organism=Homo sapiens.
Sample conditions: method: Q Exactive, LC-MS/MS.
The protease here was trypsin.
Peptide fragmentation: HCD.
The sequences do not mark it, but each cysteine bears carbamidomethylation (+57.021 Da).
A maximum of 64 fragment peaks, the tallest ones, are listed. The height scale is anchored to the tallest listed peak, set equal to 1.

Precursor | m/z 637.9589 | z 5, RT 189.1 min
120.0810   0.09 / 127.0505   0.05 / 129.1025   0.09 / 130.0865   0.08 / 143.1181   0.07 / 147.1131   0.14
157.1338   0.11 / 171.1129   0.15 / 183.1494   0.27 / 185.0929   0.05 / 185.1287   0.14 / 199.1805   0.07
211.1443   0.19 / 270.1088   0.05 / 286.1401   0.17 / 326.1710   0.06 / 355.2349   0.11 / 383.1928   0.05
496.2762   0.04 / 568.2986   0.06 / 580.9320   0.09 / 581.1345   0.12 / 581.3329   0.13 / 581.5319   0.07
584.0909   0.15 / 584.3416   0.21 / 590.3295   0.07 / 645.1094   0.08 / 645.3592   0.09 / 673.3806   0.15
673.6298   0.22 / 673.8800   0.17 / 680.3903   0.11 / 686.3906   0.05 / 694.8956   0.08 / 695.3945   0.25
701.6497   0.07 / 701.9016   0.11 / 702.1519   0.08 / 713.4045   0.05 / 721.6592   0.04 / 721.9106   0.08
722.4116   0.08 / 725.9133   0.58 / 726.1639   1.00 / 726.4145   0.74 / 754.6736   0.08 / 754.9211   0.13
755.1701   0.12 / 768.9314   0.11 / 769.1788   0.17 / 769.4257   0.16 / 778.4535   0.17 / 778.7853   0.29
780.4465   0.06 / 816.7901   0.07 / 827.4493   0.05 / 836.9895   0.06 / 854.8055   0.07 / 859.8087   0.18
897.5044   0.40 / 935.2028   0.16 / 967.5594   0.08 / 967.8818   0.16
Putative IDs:
1. IGDPLLEDTRMGPLINRPHLERVLGFVK (0.90)
Molecular formula: C143H237N41O39S
Calculated mass: 3184.7543 Da
Precursor mass error: +1.2 ppm
Cleavages seen: 8 of 27
Peak annotations:
897.50: y23+++
778.79: y20+++ M+1
859.81: y22+++
286.14: b3
778.45: y20+++
935.20: y24+++
171.11: b2
147.11: y1
581.33: y25^5 M+2
581.13: y25^5 M+1
580.93: y25^5
129.10: y1-H2O
120.08: immonium F
130.09: y1-NH3
581.53: y25^5 M+3
816.79: y21+++
143.12: a2
383.19: b4
496.28: b5